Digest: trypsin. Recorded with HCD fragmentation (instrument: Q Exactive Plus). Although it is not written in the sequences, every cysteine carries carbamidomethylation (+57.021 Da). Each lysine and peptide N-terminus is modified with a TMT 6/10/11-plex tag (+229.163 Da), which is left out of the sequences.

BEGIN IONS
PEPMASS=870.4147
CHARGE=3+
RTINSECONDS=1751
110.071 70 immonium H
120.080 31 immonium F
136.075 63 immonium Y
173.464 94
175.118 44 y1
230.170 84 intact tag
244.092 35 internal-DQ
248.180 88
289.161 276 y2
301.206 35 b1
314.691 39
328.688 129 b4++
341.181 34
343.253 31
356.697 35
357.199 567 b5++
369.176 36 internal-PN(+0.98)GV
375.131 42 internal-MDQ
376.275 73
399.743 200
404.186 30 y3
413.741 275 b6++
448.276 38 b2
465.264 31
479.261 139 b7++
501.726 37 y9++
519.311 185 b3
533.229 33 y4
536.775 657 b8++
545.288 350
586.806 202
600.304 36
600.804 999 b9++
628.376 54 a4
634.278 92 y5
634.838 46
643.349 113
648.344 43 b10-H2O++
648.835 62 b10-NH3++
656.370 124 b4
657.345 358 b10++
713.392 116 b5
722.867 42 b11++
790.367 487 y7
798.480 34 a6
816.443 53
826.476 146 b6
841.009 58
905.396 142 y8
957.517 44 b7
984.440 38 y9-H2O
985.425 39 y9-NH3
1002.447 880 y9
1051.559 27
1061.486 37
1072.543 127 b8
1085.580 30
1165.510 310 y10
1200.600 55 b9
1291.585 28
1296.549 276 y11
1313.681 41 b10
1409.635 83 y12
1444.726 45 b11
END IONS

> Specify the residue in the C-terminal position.
Arginine, R.

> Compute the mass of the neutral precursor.
First m/z − 1.00728, then × 3: 2608.222 Da.

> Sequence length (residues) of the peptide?
21 amino acid residues.

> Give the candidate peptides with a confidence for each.
AFAHGIMDQLMYPN(+0.98)GVTEDNR - confident, 99%

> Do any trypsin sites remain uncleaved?
Zero missed sites.

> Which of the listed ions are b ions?
b1, b2, b3, b4, b5, b6, b7, b8, b9, b10 and b11.

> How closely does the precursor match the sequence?
m/z calculated: 870.4157. Resulting error: -1.2 ppm.

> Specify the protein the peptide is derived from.
N-acetyltransferase-like protein (CTHT_0055410, G0SC02, Chaetomium thermophilum), residues 27 to 47.